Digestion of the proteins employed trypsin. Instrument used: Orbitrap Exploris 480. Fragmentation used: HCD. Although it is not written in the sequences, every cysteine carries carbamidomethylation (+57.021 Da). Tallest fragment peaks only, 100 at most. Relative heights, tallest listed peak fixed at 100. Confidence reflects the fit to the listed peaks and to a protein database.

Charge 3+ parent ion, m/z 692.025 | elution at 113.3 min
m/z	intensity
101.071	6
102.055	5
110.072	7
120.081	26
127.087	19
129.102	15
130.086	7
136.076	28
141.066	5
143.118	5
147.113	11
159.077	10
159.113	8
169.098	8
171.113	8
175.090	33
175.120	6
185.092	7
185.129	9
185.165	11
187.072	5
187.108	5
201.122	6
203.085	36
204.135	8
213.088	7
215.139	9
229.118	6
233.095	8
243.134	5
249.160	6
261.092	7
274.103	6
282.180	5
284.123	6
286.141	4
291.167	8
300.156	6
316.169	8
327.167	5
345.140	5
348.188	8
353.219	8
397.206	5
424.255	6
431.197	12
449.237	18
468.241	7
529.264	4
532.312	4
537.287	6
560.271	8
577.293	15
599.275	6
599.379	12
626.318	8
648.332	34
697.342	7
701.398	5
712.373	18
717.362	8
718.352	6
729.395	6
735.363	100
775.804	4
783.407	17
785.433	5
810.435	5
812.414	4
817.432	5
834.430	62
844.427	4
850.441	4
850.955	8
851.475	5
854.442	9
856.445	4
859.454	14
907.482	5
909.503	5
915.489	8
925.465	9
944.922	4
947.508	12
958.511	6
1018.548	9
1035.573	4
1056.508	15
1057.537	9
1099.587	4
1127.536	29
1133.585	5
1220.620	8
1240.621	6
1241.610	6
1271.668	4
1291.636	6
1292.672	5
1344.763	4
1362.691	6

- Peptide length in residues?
  It has 22 residues.

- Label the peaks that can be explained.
  147.113 y1 +K, 204.135 y2 +G, 291.167 y3 +S, 348.188 y4 +G, 449.237 y5 +T, 577.293 y6 +Q, 648.332 y7 +A, 735.363 y8 +S, 834.430 y9 +V, 947.508 y10 +L, 1018.548 y11 +A, 1133.585 y12 +D, 1220.620 y13 +S, 1291.636 y14 +A, 1362.691 y15 +A, 203.085 b2 +AM, 316.169 b3 +L, 431.197 b4 +D, 599.275 b6 +PA, 712.373 b7 +L, 783.407 b8 +A, 854.442 b9 +A, 1056.508 b11 +SD, 1127.536 b12 +A, 1240.621 b13 +L, 129.102 y1-H2O, 130.086 y1-NH3, 187.108 y2-NH3, 560.271 y6-NH3, 717.362 y8-H2O, 729.395 y16-H2O++, 175.090 a2, 141.066 int. AS-H2O, 159.077 int. AS, 169.098 int. PA, 185.092 int. DP-CO, 185.129 int. AL, 187.072 int. DA, 201.122 int. LD-CO, 213.088 int. DP, 229.118 int. LD, 274.103 int. ASD, 282.180 int. PAL, 284.123 int. DPA, 300.156 int. DAL, 345.140 int. AASD, 353.219 int. PALA, 397.206 int. LDPA, 424.255 int. PALAA, 101.071 Imm-Q

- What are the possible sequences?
  AMLDPALAASDALVSAQTGSGK (99%)

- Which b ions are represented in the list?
  b2, b3, b4, b6, b7, b8, b9, b11, b12 and b13.